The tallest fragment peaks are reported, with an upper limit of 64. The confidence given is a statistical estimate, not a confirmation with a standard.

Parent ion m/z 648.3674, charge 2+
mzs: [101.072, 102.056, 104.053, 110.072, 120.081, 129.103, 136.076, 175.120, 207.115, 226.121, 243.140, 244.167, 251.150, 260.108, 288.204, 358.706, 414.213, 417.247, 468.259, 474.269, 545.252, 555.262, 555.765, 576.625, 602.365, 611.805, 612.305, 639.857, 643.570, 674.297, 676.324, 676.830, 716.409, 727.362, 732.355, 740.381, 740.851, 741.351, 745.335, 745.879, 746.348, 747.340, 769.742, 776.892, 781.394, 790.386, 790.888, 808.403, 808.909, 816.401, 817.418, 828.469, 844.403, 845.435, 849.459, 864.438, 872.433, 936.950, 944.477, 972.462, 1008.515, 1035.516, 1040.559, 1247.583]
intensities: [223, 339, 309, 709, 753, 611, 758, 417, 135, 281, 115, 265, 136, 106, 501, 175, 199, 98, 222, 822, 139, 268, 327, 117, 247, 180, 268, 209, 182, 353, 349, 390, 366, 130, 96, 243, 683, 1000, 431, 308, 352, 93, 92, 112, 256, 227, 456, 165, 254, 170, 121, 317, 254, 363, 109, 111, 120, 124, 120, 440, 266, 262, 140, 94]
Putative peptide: RVPDLPWSGLR
Conf.: 50%
Next best: GKIFGGRYEIR (10%)
The fragments do not clearly separate these candidates.
Identified fragments for the leading candidate: y1 175.120, y2 288.204, y7 828.469, y9 1040.559, b4 468.259, precursor-NH3²⁺ 639.857

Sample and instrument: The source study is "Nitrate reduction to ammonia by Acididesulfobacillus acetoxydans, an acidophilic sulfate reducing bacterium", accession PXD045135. Source organism: Acididesulfobacillus acetoxydans. Protein cleavage by trypsin. Mass spectrometer Orbitrap Exploris 480, fragmentation HCD.